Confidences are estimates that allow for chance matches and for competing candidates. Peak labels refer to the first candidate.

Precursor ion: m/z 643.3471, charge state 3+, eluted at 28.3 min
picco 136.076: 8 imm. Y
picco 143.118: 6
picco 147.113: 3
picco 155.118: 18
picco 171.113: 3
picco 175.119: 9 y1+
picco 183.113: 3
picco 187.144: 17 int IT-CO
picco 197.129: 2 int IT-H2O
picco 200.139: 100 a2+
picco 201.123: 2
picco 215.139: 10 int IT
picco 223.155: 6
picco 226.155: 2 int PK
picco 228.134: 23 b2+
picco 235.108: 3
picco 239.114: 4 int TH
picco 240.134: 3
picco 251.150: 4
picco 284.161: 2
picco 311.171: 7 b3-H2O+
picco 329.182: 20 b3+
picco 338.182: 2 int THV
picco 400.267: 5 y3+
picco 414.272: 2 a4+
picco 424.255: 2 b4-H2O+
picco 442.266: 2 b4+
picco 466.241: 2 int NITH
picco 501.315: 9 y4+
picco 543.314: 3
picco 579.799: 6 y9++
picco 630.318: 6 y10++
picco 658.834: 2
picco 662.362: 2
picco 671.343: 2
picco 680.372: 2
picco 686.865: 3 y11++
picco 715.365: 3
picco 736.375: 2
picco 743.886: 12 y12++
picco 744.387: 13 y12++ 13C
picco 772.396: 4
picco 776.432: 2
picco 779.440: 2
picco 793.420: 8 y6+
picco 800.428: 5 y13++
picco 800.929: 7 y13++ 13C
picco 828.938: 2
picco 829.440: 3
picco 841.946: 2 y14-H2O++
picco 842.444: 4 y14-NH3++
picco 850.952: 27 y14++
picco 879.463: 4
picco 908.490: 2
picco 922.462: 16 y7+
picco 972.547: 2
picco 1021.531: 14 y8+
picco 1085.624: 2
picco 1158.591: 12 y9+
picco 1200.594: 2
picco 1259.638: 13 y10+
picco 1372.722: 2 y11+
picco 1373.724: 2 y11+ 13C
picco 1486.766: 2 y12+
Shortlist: {"[Carbamidomethyl]-GITINITHVEYETPKR": "70%", "another sequence or form": "30%"}
Observed mass: 1927.019 Da

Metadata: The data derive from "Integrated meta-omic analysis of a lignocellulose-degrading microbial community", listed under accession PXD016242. Recorded for this sample: organism: SEM1b microbial consortium (Ruminiclostridium thermocellum, Coprothermobacter proteolyticus, Methanothermobacter thermautotrophicus and others); material: cells from culture; medium: spruce cellulose medium; time: 23 h. For digestion, trypsin was used. Fragmentation: HCD; instrument: Q Exactive.